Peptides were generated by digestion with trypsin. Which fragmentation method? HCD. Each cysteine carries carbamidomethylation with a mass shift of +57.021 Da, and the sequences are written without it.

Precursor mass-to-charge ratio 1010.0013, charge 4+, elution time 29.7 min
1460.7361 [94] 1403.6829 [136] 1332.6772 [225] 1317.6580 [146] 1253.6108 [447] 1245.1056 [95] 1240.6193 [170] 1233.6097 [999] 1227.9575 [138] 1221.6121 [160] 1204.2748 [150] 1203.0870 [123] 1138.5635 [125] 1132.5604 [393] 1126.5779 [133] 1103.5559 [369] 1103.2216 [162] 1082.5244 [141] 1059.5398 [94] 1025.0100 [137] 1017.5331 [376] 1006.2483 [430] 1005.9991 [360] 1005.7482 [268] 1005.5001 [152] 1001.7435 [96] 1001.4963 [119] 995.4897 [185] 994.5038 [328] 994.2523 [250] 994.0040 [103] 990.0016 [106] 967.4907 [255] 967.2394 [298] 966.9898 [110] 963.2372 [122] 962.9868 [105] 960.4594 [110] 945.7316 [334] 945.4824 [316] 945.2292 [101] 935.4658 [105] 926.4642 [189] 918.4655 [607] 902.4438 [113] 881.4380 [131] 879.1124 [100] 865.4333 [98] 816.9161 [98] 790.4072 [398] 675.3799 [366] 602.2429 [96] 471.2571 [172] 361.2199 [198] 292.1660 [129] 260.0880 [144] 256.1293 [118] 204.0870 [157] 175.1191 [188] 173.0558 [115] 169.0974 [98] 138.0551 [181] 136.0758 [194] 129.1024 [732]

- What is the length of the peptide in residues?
  Its length is 37 residues.

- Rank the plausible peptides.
  GDSPASSKPVSINYKTEIDKPSQM[Oxidation]QVTDVQDNSISVR, very strong

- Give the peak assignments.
  y1 at 175.1191, y3 at 361.2199, y6 at 675.3799, y7 at 790.4072, y8 at 918.4655, y9 at 1017.5331, y10 at 1132.5604, y11 at 1233.6097, y12 at 1332.6772, y13 at 1460.7361, y17 2+ at 960.4594, y20 2+ at 1138.5635, y21 2+ at 1203.0870, y22 2+ at 1253.6108, y23 2+ at 1317.6580, y29 3+ at 1103.2216, y34 4+ at 945.2292, y35 4+ at 966.9898, b2 at 173.0558, b3 at 260.0880, b7 at 602.2429, b10 at 926.4642, b12 at 1126.5779, b13 at 1240.6193, b14 at 1403.6829, b16 2+ at 816.9161, b17 2+ at 881.4380, b19 2+ at 995.4897, b20 2+ at 1059.5398, b25 3+ at 902.4438, b26 3+ at 935.4658, y22-CH4SO 2+ at 1221.6121, y22-NH3 2+ at 1245.1056, precursor-CH4SO 4+ at 994.0040, precursor-H2O 4+ at 1005.5001, precursor-NH3 4+ at 1005.7482, internal PA at 169.0974, internal SPA at 256.1293, internal YK at 292.1660, internal PASSK at 471.2571, imm. Y at 136.0758, y34 4+ isotope at 945.4824, y34 4+ 2nd isotope at 945.7316, y35 4+ isotope at 967.2394, y35 4+ 2nd isotope at 967.4907, precursor-CH4SO 4+ isotope at 994.2523, precursor-CH4SO 4+ 2nd isotope at 994.5038, precursor-NH3 4+ isotope at 1005.9991, precursor-NH3 4+ 2nd isotope at 1006.2483, y29 3+ isotope at 1103.5559